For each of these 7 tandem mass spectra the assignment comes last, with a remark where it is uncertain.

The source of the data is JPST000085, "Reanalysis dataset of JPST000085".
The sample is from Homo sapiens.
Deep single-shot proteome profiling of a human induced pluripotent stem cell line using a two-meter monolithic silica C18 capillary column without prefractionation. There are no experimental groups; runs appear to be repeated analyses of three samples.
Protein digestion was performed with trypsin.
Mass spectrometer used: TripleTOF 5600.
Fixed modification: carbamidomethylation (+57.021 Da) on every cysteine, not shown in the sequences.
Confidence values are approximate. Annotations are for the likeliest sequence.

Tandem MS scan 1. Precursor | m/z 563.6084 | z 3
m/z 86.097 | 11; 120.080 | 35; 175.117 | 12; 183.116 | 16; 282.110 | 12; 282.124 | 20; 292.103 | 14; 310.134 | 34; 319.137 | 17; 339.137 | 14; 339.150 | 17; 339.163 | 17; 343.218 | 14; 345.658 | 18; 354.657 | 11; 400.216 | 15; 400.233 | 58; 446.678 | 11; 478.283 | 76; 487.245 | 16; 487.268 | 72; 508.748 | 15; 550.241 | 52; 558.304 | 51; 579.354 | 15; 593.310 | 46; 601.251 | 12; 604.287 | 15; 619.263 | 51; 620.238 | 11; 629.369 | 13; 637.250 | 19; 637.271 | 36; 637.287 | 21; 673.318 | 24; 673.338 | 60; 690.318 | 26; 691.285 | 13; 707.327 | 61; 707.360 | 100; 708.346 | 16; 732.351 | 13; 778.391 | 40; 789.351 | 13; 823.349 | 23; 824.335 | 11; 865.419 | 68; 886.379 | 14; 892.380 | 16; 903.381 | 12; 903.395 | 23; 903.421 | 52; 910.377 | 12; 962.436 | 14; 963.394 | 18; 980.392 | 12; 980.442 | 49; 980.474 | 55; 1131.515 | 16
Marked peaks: 175.117 [y1 +R]; 400.233 [y4 +GPA]; 487.268 [y5 +S]; 558.304 [y6 +A]; 673.318 [y7 +D]; 339.163 [b3 +(pyro)-QVQ]; 604.287 [b5 +QH]; 732.351 [b6 +Q]; 789.351 [b7 +G]; 903.395 [b8 +N]; 508.748 [b9(2+) +L]; 1131.515 [b10 +D]; 886.379 [b8-NH3]; 183.116 [a2]; 86.097 [immonium L/I]
Best hit: (pyro)-QVQQHQGNLDASGPAR (0.99)
Elemental formula: C69H109N25O25 | Share of listed intensity explained: 23% | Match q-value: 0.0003 | From protein: Cytochrome P450 2S1 (CYP2S1, Q96SQ9) | Organism: Homo sapiens | Precursor neutral mass: 1687.803 Da

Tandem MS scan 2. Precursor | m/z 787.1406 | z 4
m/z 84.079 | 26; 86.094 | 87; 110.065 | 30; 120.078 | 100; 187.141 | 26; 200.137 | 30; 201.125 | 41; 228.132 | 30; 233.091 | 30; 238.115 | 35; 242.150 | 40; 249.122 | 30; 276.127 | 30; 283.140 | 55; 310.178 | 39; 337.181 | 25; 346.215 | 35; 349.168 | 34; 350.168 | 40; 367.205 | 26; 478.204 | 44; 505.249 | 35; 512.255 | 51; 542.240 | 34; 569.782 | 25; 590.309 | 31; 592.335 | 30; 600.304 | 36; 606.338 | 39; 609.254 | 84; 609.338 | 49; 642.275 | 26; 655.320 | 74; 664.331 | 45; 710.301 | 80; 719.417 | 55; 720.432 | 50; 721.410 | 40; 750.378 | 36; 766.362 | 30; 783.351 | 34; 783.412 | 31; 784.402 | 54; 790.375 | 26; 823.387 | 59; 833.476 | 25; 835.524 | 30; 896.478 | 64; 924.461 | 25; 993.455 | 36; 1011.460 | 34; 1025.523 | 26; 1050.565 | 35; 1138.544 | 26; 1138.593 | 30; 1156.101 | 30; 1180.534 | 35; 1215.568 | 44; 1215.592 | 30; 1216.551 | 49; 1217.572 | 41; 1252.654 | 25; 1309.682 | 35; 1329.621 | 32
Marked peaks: 349.168 [y3 +SDK]; 609.254 [y5 +ME]; 710.301 [y6 +T]; 823.387 [y7 +L]; 1011.460 [y9 +ST]; 1215.568 [y11 +GF]; 750.378 [y27(4+)]; 542.240 [b4]; 655.320 [b5 +L]; 896.478 [b7 +QL]; 1138.544 [b9 +QN]; 569.782 [b9(2+)]; 993.455 [y9-H2O]; 766.362 [b6-NH3]; 283.140 [int. NPA]; 84.079 [immonium K-NH3]; 86.094 [immonium L/I]
Best hit: FQEHLQLQNLGINPANIGFSTLTMESDK (0.90)
Elemental formula: C138H217N37O45S | Share of listed intensity explained: 33% | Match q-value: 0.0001 | From protein: Clathrin heavy chain 1 (CLTC, Q00610) | Organism: Homo sapiens | Precursor neutral mass: 3144.533 Da

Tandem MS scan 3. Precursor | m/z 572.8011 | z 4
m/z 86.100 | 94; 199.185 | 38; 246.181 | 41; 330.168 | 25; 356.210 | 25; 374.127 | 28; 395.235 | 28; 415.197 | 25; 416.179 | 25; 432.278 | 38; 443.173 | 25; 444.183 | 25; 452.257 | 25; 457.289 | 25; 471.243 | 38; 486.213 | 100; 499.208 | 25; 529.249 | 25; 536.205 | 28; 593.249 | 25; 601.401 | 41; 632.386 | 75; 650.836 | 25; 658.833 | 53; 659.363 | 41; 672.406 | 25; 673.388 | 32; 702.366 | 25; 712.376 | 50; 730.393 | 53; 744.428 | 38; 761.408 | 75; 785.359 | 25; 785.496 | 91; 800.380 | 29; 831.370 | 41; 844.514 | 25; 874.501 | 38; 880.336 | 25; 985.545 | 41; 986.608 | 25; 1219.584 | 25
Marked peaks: 246.181 [y2 +VK]; 632.386 [y5 +SLW]; 761.408 [y6 +E]; 874.501 [y7 +L]; 658.833 [y11(2+)]; 730.393 [b6]; 985.545 [y8-NH3]; 712.376 [b6-H2O]; 330.168 [int. LES]; 443.173 [int. PGCQ]
Best hit: LLCETLLEPGCQLESLWVK (0.90)
Elemental formula: C102H166N24O31S2 | Share of listed intensity explained: 30% | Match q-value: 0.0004 | From protein: Ribonuclease inhibitor (RNH1, P13489) | Organism: Homo sapiens | Precursor neutral mass: 2287.175 Da

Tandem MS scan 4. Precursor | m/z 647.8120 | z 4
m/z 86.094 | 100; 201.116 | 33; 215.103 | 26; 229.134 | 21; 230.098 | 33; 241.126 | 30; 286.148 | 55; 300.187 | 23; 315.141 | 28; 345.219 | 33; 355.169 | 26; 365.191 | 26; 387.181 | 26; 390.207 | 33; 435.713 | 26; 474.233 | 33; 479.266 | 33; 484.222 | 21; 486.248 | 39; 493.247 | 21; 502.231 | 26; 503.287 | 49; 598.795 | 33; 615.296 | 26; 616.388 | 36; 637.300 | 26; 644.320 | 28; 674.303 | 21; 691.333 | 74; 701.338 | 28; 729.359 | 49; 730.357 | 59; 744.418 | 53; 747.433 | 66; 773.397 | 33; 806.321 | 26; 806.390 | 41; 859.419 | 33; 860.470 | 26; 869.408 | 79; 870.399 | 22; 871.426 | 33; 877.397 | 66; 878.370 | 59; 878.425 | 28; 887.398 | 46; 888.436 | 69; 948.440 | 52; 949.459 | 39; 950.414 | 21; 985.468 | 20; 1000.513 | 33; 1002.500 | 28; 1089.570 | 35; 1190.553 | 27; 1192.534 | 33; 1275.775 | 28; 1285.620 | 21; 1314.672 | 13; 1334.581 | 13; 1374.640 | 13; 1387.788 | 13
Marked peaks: 345.219 [y3 +GIR]; 691.333 [y5 +CW]; 877.397 [y7 +AD]; 948.440 [y8 +A]; 1190.553 [y10 +NQ]; 1374.640 [y12 +AI]; 286.148 [b2 +ER]; 502.231 [b4 +ES]; 729.359 [b6 +LN]; 1000.513 [b9 +ASI]; 1285.620 [b12 +VDA]; 949.459 [b18(2+)]; 674.303 [y5-NH3]; 484.222 [b4-H2O]; 869.408 [b8-H2O]; 870.399 [b8-NH3]; 598.795 [b11-H2O(2+)]; 474.233 [a4]; 86.094 [immonium L/I]
Best hit: ERESLNASIVDAINQAADCWGIR (0.99)
Elemental formula: C108H174N34O38S | Share of listed intensity explained: 36% | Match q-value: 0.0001 | From protein: Stomatin-like protein 2, mitochondrial (STOML2, Q9UJZ1) | Organism: Homo sapiens | Precursor neutral mass: 2587.219 Da

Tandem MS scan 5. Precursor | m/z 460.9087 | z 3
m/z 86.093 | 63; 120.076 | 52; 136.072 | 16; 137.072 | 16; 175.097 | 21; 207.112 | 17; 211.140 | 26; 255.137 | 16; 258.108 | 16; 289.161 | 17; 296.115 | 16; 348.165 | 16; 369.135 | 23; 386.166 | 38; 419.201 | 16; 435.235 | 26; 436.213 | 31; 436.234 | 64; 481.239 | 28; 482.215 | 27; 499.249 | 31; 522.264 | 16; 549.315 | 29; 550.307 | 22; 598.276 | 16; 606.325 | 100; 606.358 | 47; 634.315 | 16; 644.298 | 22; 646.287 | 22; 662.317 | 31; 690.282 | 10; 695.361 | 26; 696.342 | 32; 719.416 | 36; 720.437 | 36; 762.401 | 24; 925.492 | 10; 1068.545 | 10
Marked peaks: 289.161 [y2 +NR]; 436.234 [y3 +F]; 549.315 [y4 +L]; 606.325 [y5 +G]; 719.416 [y6 +L]; 258.108 [b2 +QE]; 386.166 [b3 +Q]; 499.249 [b4 +L]; 662.317 [b5 +Y]; 419.201 [y3-NH3]; 369.135 [b3-NH3]; 481.239 [b4-H2O]; 482.215 [b4-NH3]; 644.298 [b5-H2O]; 634.315 [a5]; 86.093 [immonium L/I]
Best hit: QEQLYLGLFNR (0.99)
Elemental formula: C63H97N17O18 | Share of listed intensity explained: 52% | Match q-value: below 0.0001 | From protein: SWI/SNF-related matrix-associated actin-dependent regulator of chromatin subfamily A containing DEAD/H box 1 (SMARCAD1, Q9H4L7) | Organism: Homo sapiens | Precursor neutral mass: 1379.704 Da

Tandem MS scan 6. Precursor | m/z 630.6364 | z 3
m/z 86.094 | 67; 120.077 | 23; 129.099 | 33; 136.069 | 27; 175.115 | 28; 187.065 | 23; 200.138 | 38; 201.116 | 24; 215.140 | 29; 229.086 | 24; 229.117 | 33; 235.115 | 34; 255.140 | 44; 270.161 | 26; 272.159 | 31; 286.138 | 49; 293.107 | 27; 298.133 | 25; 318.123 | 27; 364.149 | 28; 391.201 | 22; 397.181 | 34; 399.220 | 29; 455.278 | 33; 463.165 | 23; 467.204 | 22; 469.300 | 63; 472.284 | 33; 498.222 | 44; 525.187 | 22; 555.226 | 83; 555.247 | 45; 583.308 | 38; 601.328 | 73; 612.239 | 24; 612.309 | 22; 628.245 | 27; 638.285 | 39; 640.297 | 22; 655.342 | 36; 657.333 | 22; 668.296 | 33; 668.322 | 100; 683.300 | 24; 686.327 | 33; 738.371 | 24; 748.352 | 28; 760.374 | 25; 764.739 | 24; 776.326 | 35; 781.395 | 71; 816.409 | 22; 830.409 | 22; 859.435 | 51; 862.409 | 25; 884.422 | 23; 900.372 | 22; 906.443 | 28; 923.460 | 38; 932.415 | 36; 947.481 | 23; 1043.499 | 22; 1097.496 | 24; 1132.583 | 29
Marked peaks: 175.115 [y1 +R]; 498.222 [y3 +YC]; 555.226 [y4 +G]; 668.322 [y5 +L]; 781.395 [y6 +I]; 391.201 [y6(2+)]; 923.460 [y8 +AA]; 293.107 [b2 +YE]; 364.149 [b3 +A]; 640.297 [b5 +IY]; 318.123 [y2-NH3]; 906.443 [y8-NH3]; 86.094 [immonium L/I]
Best hit: YEAIYPETAAILGYCR (0.99)
Elemental formula: C86H128N20O26S | Share of listed intensity explained: 27% | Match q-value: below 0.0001 | From protein: DNA repair protein complementing XP-C cells (XPC, Q01831) | Organism: Homo sapiens | Precursor neutral mass: 1888.887 Da

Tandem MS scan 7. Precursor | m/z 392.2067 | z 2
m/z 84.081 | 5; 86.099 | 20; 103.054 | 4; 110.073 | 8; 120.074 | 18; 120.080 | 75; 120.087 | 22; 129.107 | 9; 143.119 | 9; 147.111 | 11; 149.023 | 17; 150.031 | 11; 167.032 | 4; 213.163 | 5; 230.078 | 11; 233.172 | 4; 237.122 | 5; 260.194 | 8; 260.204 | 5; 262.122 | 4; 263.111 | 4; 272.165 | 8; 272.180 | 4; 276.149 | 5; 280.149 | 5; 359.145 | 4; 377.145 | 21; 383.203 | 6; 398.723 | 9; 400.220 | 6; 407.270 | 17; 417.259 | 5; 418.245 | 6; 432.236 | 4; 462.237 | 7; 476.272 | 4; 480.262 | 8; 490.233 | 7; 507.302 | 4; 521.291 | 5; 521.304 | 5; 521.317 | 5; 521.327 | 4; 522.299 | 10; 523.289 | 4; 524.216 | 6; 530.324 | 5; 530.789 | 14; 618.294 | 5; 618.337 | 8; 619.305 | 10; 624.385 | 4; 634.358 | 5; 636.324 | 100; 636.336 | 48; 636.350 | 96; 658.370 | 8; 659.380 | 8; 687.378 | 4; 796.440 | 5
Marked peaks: 147.111 [y1 +K]; 260.194 [y2 +I]; 407.270 [y3 +F]; 377.145 [b4]; 524.216 [b5 +F]; 383.203 [prec-H2O(2+)]; 84.081 [immonium K-NH3]; 86.099 [immonium L/I]; 120.080 [immonium F]
Best hit: DGFGFIK (0.80)
Precursor neutral mass: 782.399 Da